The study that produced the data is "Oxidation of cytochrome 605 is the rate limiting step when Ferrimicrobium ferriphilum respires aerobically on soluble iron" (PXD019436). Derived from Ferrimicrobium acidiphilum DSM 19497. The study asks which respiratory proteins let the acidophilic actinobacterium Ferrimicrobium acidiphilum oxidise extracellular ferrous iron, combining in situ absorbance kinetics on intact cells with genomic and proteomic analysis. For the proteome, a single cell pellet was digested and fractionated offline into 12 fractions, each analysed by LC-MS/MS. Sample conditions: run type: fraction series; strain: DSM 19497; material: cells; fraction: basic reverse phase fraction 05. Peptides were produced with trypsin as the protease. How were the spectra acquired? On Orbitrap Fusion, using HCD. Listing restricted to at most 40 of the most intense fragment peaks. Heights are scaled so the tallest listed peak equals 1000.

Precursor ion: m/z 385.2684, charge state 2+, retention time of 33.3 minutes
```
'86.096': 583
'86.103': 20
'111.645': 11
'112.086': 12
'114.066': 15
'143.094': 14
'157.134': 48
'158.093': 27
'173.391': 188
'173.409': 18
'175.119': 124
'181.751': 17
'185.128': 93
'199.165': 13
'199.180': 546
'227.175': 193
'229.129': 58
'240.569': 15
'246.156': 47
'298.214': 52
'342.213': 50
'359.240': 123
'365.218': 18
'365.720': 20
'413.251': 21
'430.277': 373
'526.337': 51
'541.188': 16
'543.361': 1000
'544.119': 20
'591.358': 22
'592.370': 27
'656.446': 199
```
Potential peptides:
- LLLALAR - 99%
Modifications: none; Molecular formula: C36H68N10O8; Theoretical neutral mass: 768.5222 Da; Precursor mass error: +0.1 ppm; Intensity explained: 89%; Bonds covered: 6 of 6; Protein: Ribosomal RNA small subunit methyltransferase I (rsmI, A0A0D8FXF7); Residues: 235-241; Protein's organism: Ferrimicrobium acidiphilum; Neutral mass: 768.522 Da; Order not fixed by the main ion series: none
Labelled peaks: y5 543.361 | imm(L/I) 86.096 | a2 199.180 | y4 430.277 | y6 656.446 | b2 227.175 | y1 175.119 | y3 359.240 | internal LA 185.128 | y2-NH3 229.129 | internal LLA 298.214 | y5-NH3 526.337 | y3-NH3 342.213 | internal LA-CO 157.134 | y2 246.156 | y1-NH3 158.093 | y4-NH3 413.251 | imm(R-NH3) 112.086